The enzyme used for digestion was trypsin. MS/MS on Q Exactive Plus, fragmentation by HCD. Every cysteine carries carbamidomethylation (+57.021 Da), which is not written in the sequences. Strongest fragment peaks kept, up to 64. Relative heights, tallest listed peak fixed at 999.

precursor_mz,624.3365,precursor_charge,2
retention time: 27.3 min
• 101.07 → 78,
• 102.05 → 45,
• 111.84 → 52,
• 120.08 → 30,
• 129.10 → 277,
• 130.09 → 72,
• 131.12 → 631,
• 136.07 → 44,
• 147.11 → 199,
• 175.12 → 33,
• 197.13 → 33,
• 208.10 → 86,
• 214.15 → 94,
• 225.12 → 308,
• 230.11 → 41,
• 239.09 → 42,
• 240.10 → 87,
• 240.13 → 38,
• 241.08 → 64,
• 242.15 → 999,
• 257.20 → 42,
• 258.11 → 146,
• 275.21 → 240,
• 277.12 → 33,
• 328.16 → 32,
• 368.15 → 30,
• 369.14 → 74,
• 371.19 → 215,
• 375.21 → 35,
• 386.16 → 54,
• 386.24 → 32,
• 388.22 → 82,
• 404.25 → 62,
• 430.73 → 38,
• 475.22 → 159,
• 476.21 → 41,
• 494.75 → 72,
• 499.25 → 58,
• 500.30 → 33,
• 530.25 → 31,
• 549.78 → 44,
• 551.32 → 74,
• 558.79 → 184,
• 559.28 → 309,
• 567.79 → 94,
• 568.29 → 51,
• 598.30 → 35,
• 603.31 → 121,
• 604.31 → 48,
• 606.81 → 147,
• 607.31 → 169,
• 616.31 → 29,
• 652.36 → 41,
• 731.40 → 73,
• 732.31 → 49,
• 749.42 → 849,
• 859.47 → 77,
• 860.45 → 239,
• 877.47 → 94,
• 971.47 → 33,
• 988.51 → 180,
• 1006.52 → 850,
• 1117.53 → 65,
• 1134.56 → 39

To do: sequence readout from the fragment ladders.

The precursor sits at m/z 624.3365 with charge 2+, so the neutral mass is 1246.658 Da.

y series (read from the C-terminus; start 19.018, water plus a proton):
y1 147.11: +128.09 = K
y2 275.21: +128.10 = K
y3 404.25: +129.04 = E
y4 551.32: +147.07 = F
y5 652.36: +101.04 = T
y6 749.42: +97.06 = P
y7 877.47: +128.05 = Q
y8 1006.52: +129.05 = E
Step from the final y ion to the whole peptide (MH+): 241.15 = maybe L/I + Q; order not shown

b ladder from the N-terminus, baseline proton = 1.007:
b2 242.15: +241.14 = maybe L/I + Q; order not shown
b3 371.19: +129.04 = E
b4 499.25: +128.06 = Q

Reading, N- to C-terminus: <gap 241.14>EQPTFEKK (unresolved stretches are given as masses).

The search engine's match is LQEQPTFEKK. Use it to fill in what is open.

Gap 241.14 -> LQ (241.143)
Whole peptide: calculated 1246.656 Da, measured 1246.658.

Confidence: 99%
Fragment annotation: 101.07 -> Imm-Q | 102.05 -> Imm-E | 120.08 -> Imm-F | 129.10 -> y1-18 | 130.09 -> y1-17 | 147.11 -> y1 | 214.15 -> a2 | 225.12 -> b2-17 | 230.11 -> int. QE-28 | 240.10 -> int. QE-18 | 242.15 -> b2 | 257.20 -> y2-18 | 258.11 -> int. QE | 275.21 -> y2 | 277.12 -> int. FE | 368.15 -> int. QEQ-18 | 371.19 -> b3 | 375.21 -> y6^2 | 386.16 -> int. QEQ | 386.24 -> y3-18 | 404.25 -> y3 | 430.73 -> y7-17^2 | 475.22 -> int. PTFE | 494.75 -> y8-18^2 | 499.25 -> b4 | 551.32 -> y4 | 558.79 -> y9-18^2 | 559.28 -> y9-17^2 | 567.79 -> y9^2 | 603.31 -> int. PTFEK | 652.36 -> y5 | 731.40 -> y6-18 | 749.42 -> y6 | 859.47 -> y7-18 | 860.45 -> y7-17 | 877.47 -> y7 | 988.51 -> y8-18 | 1006.52 -> y8